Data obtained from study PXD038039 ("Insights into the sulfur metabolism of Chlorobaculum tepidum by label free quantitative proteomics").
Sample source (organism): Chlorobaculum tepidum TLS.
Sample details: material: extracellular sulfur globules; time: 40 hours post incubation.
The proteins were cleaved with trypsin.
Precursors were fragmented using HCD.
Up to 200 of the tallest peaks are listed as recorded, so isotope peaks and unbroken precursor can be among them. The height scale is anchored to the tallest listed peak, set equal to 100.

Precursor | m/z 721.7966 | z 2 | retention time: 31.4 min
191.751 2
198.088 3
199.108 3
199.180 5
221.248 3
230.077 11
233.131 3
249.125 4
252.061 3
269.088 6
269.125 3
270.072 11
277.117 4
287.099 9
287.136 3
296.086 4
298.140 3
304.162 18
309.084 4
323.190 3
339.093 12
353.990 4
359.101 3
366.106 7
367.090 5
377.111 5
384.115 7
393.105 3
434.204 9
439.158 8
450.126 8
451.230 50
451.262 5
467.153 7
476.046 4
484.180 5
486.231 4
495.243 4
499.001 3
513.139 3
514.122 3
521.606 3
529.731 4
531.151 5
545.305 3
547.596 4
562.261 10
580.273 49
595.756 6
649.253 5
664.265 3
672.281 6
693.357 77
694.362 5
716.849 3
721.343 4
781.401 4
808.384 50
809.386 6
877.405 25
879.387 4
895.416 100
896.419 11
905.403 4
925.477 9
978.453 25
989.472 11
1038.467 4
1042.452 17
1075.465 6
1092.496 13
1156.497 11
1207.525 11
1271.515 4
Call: GNDNM[+15.9949]SDLEFER
Match probability: 0.99
Mods: oxidation on M5 | Molecular formula: C57H87N17O25S | Theoretical neutral mass: 1441.5780 Da | Backbone bonds with an ion: 9 of 11 | Observed mass: 1441.579 Da
Ion assignments: 304.162 -> y2; 451.230 -> y3; 580.273 -> y4; 693.357 -> y5; 808.384 -> y6; 895.416 -> y7; 1042.452 -> y8; 1156.497 -> y9; 1271.515 -> y10; 287.099 -> b3; 287.136 -> y2-NH3; 434.204 -> y3-NH3; 562.261 -> y4-H2O; 877.405 -> y7-H2O; 978.453 -> y8-CH4SO; 1092.496 -> y9-CH4SO; 1207.525 -> y10-CH4SO; 269.088 -> b3-H2O; 270.072 -> b3-NH3; 384.115 -> b4-NH3; 484.180 -> b5-CH4SO; 531.151 -> b5-NH3; 230.077 -> ND internal; 249.125 -> EF-CO internal; 277.117 -> EF internal; 377.111 -> DNM[+15.9949] internal; 694.362 -> y5 isotope; 809.386 -> y6 isotope; 896.419 -> y7 isotope